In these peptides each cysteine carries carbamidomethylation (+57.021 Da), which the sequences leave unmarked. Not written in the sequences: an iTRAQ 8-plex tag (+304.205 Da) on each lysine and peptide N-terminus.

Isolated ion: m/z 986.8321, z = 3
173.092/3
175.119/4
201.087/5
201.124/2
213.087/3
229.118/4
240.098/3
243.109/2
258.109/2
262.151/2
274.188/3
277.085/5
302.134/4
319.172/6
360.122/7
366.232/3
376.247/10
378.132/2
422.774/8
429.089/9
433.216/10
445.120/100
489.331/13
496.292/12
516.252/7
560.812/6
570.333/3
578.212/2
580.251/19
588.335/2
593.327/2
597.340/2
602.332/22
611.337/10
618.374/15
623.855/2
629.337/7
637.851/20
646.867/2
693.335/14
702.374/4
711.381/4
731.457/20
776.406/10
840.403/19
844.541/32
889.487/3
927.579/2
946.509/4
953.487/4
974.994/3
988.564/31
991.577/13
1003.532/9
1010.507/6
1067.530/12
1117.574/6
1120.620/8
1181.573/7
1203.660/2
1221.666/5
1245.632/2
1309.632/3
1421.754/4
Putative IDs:
* AIELLM[+15.9949]ETAEVEQNGGLFIM[+15.9949]NGSR (confidence 0.99)
Modified residues: oxidation on M6 and oxidation on M20
Elemental formula: C119[13C]7H208N33[15N]O43S2
Theoretical neutral mass: 2957.4781 Da
Precursor mass error: -1.2 ppm
Intensity explained: 55%
Bonds covered: 21 of 23
Observed mass: 2957.474 Da
Fragment matches:
844.541  b5+
731.457  b4+
840.403  y7+
580.251  y5+
618.374  b3+
693.335  y6+
489.331  b2+
991.577  b6+
1067.530  y10+
433.216  y4+
776.406  y7-CH4SO+
376.247  b1+
1003.532  y10-CH4SO+
1120.620  b7+
360.122  internal-M[+15.9949]ET-H2O
516.252  y5-CH4SO+
629.337  y6-CH4SO+
1181.573  y11+
319.172  y3+
1117.574  y11-CH4SO+
1010.507  y9+
201.087  internal-AE
277.085  internal-M[+15.9949]E
1221.666  b8+
229.118  internal-EV
946.509  y9-CH4SO+
302.134  internal-ETA
175.119  y1+
953.487  y8+
1421.754  b10+
240.098  internal-EQ-H2O
889.487  y8-CH4SO+
1309.632  y12+
173.092  internal-TA
201.124  internal-EV-CO
262.151  y2+
1245.632  y12-CH4SO+
258.109  internal-EQ
243.109  internal-QN
378.132  internal-M[+15.9949]ET
927.579  b6-CH4SO+
1203.660  b8-H2O+

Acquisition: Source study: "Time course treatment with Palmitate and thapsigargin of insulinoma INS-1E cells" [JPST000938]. Species sampled: Rattus rattus. The sample: material: INS-1E insulinoma cells; strain: INS-1E. Enzyme used for proteolysis: trypsin. Setup: LTQ Orbitrap Velos, HCD.